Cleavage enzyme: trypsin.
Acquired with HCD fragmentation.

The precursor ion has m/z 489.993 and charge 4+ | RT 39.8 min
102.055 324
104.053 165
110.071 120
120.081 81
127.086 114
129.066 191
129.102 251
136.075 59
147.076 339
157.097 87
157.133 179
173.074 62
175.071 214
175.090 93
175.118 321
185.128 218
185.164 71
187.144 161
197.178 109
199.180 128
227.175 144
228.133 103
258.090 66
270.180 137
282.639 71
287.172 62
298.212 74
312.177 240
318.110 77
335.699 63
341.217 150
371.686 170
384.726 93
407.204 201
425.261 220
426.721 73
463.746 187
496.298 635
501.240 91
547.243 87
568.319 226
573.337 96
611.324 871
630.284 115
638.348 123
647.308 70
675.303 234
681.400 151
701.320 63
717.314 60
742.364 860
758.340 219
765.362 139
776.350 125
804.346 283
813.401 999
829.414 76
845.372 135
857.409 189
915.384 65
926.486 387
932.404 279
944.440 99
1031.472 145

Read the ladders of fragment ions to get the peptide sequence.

A precursor at m/z 489.993 with charge 4+ means a neutral mass of 1955.943 Da.

Reading from the C-terminal end, the y series starts at water plus a proton (19.018):
y1 175.118: +156.100 = R
y2 312.177: +137.059 = H
y3 425.261: +113.084 = L/I
y4 496.298: +71.037 = A
y5 611.324: +115.026 = D
y6 742.364: +131.040 = M
y7 813.401: +71.037 = A
y8 926.486: +113.085 = L/I
Difference between MH+ and the last y ion: 1030.46 = residues left unassigned

b ions, from the N-terminus, starting at a proton (1.007):
b2 175.071: +174.064 = perhaps S + S
b? 547.243: +372.172 = perhaps W + W
b? 675.303: +128.060 = Q
b? 804.346: +129.043 = E
b? 932.404: +128.058 = tentatively Q, or A + G, order unknown
b? 1031.472: +99.068 = V

Together the steps give <174.064><372.172>QE<128.058>VLAMDALHR, with each open stretch written as its mass. Mass does not tell L from I, so L stands for either.

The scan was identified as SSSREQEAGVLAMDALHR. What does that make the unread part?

174.064 = SS (calculated 174.064)
372.172 = SRE (calculated 372.176)
128.058 = AG (calculated 128.059)
The whole peptide comes to 1955.948 Da, against 1955.943 measured.

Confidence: 99%
Labelled peaks: 102.055 [immonium E] | 104.053 [immonium M] | 110.071 [immonium H] | 129.066 [internal AG] | 129.102 [internal GV-CO] | 147.076 [a2] | 157.097 [internal GV] | 157.133 [internal LA-CO] | 175.071 [b2] | 175.118 [y1] | 185.128 [internal LA] | 228.133 [internal AGV] | 270.180 [internal GVL] | 312.177 [y2] | 318.110 [internal AMD] | 341.217 [internal AGVL] | 371.686 [y6++] | 407.204 [y7++] | 425.261 [y3] | 463.746 [y8++] | 496.298 [y4] | 501.240 [internal SREQ] | 547.243 [b5] | 611.324 [y5] | 647.308 [a6] | 675.303 [b6] | 742.364 [y6] | 758.340 [b15-NH3++] | 776.350 [a7] | 804.346 [b7] | 813.401 [y7] | 915.384 [b9-NH3] | 926.486 [y8] | 932.404 [b9] | 1031.472 [b10]